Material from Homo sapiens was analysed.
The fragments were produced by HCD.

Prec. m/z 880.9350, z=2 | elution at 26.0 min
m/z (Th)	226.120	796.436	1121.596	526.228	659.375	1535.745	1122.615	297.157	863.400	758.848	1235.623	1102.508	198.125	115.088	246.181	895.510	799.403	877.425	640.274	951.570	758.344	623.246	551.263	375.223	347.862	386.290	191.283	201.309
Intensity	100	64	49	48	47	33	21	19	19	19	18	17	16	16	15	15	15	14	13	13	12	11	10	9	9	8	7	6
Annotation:
m/z 246.181: y2+ +VK
m/z 375.223: y3+ +E
m/z 659.375: y6+ +GQV
m/z 796.436: y7+ +H
m/z 895.510: y8+ +V
m/z 1121.596: y10+ +PE
m/z 1235.623: y11+ +N
m/z 1535.745: y15+
m/z 226.120: b2+ +PQ
m/z 297.157: b3+ +A
m/z 526.228: b6+ +GGD
m/z 640.274: b7+ +N
m/z 1102.508: b11+
m/z 758.344: b15++
m/z 623.246: b7-NH3+
m/z 198.125: a2+
m/z 758.848: b15++ M+1
Hits:
1) PQAGGDNPEVHGQVEVK (almost certain, 99%)
Calculated monoisotopic mass: 1759.8489 Da | Error: +3.7 ppm | Share of listed intensity explained: 79% | Bond coverage: 9 of 16 | From protein: Nonsense-mediated mRNA decay factor SMG8 (SMG8, Q8ND04) | Residues: 713-729 | Protein's organism: Homo sapiens